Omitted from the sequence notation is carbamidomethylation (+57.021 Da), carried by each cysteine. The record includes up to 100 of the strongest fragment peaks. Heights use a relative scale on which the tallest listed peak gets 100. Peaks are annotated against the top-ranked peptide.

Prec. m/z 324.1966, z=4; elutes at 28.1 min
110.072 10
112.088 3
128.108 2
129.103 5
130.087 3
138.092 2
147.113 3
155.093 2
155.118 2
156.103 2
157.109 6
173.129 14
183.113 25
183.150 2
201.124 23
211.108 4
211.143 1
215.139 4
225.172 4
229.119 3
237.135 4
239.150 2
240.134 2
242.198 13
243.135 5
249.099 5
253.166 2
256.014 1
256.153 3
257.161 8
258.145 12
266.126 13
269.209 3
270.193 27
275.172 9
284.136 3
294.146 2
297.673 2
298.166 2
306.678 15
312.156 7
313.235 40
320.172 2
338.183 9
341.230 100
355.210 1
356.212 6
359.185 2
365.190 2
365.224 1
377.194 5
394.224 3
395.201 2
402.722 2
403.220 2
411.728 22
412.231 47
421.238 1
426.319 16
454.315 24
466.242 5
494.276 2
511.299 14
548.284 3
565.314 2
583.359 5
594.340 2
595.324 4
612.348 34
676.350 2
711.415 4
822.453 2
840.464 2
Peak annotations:
  147.113 y1 +K
  275.172 y2 +Q
  138.092 y2^2
  412.231 y3 +H
  511.299 y4 +V
  256.153 y4^2
  612.348 y5 +T
  306.678 y5^2
  711.415 y6 +V
  356.212 y6^2
  840.464 y7 +E
  270.193 b2 +RL
  341.230 b3 +A
  454.315 b4 +L
  583.359 b5 +E
  129.103 y1-H2O
  130.087 y1-NH3
  257.161 y2-H2O
  258.145 y2-NH3
  394.224 y3-H2O
  395.201 y3-NH3
  494.276 y4-NH3
  594.340 y5-H2O
  595.324 y5-NH3
  297.673 y5-H2O^2
  298.166 y5-NH3^2
  822.453 y7-H2O
  411.728 y7-H2O^2
  253.166 b2-NH3
  242.198 a2
  313.235 a3
  426.319 a4
  173.129 internal VT-CO
  183.113 internal VT-H2O
  201.124 internal VT
  211.108 internal EV-H2O
  215.139 internal LE-CO
  229.119 internal EV
  237.135 internal VH
  243.135 internal LE
  266.126 internal HQ
  320.172 internal TVH-H2O
  338.183 internal TVH
  466.242 internal TVHQ
  110.072 imm. H
  112.088 imm. R-NH3
Call: RLALEVTVHQK
Probability: 99%
Not ruled out: n/a
PTMs: none; Chemical formula: C57H100N18O16; Error: +0.6 ppm; Share of listed intensity explained: 89%; Backbone bonds with an ion: 9 of 10; From protein: Signal-regulatory protein gamma (SIRPG, Q9P1W8); Residues: 342-352; Taxon: Homo sapiens; Neutral mass: 1292.757 Da

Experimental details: Sample origin: Homo sapiens. The protein sample was treated with trypsin for digestion. Precursors were fragmented using HCD.